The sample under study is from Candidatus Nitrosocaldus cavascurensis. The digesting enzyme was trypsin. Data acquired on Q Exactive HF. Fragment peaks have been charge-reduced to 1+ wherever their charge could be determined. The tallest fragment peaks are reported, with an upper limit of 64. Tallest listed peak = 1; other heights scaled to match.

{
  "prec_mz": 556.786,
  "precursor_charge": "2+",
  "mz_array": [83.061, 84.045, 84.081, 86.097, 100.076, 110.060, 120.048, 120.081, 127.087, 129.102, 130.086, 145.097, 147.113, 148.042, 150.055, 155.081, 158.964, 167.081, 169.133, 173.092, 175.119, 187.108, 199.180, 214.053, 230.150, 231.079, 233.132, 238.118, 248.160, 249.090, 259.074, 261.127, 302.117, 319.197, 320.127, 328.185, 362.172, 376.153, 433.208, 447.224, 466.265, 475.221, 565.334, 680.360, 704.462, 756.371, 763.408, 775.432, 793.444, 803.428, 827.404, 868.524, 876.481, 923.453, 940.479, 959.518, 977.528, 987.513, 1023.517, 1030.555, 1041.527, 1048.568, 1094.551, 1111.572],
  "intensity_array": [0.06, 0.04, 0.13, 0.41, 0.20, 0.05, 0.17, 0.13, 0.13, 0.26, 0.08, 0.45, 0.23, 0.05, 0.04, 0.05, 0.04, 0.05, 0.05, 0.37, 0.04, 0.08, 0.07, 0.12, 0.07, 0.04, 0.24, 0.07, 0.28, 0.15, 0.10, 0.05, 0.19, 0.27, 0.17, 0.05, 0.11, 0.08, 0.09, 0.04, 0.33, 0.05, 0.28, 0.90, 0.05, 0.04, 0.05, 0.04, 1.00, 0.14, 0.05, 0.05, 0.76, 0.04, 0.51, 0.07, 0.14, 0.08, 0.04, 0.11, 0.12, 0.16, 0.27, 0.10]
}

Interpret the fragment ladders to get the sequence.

Precursor record: m/z 556.786 | charge 2+ | neutral mass 1111.557 Da.

y series read C-terminus first; origin at water plus a proton (19.018):
y1 147.113: +128.095 = K
y2 248.160: +101.047 = T
y3 319.197: +71.037 = A
y4 466.265: +147.068 = F
y5 565.334: +99.069 = V
y6 680.360: +115.026 = D
y7 793.444: +113.084 = L/I
y8 940.479: +147.035 = M(+15.99)
y9 1041.527: +101.048 = T
From the final y ion to the whole peptide (MH+): 71.04 = A

The b ladder begins at 1.007 (a proton) and is read from the N-terminus:
b2 173.092: +172.085 = possibly A + T
b3 320.127: +147.035 = M(+15.99)
b4 433.208: +113.081 = L/I

The spectrum matches ATM[+15.9949]IDVFATK, whose calculated mass is 1111.558 Da. The ladders do not distinguish L from I.

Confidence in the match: high
Peak labels:
147.113: y1
248.160: y2
319.197: y3
466.265: y4
565.334: y5
680.360: y6
793.444: y7
940.479: y8
1041.527: y9
173.092: b2
320.127: b3
433.208: b4
129.102: y1-H2O
130.086: y1-NH3
230.150: y2-H2O
775.432: y7-H2O
876.481: y8-CH4SO
923.453: y8-NH3
977.528: y9-CH4SO
1023.517: y9-H2O
155.081: b2-H2O
302.117: b3-H2O
145.097: a2
231.079: int TM[+15.9949]-H2O
233.132: int M[+15.9949]I-CO
249.090: int TM[+15.9949]
261.127: int M[+15.9949]I
328.185: int IDV
362.172: int TM[+15.9949]I
376.153: int M[+15.9949]ID
475.221: int M[+15.9949]IDV
84.081: K-NH3 immonium
86.097: L/I immonium
120.081: F immonium